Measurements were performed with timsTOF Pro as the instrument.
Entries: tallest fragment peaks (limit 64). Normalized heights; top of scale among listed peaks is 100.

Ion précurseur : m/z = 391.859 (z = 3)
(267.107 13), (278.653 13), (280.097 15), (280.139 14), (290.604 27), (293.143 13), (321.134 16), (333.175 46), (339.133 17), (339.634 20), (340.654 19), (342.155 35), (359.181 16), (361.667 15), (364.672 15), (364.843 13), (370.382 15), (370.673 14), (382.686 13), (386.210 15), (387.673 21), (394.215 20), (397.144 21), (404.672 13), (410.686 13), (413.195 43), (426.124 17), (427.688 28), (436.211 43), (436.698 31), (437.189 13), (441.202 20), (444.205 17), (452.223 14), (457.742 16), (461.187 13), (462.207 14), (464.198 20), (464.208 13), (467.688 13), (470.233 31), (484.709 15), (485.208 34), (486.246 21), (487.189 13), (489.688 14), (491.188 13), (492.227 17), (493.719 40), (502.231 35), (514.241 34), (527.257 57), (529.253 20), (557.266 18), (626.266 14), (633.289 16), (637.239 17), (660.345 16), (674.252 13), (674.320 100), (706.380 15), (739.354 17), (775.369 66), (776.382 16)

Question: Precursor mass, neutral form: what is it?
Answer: 1172.555 Da; that is (m/z − 1.00728) times 3.

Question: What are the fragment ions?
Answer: y3 at 333.175, y4 at 470.233, y5 at 527.257, y6 at 674.320, y7 at 775.369, y9 2+ at 502.231, y4-H2O at 452.223, y8-NH3 2+ at 436.698, y9-NH3 2+ at 493.719, internal-FGH at 342.155, internal-GHAK at 394.215

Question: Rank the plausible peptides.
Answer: AVNNTFGHAKD
Confidence: secure

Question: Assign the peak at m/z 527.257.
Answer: The signal at m/z 527.257 corresponds to y5, namely the last 5 residues (GHAKD), charge 1+.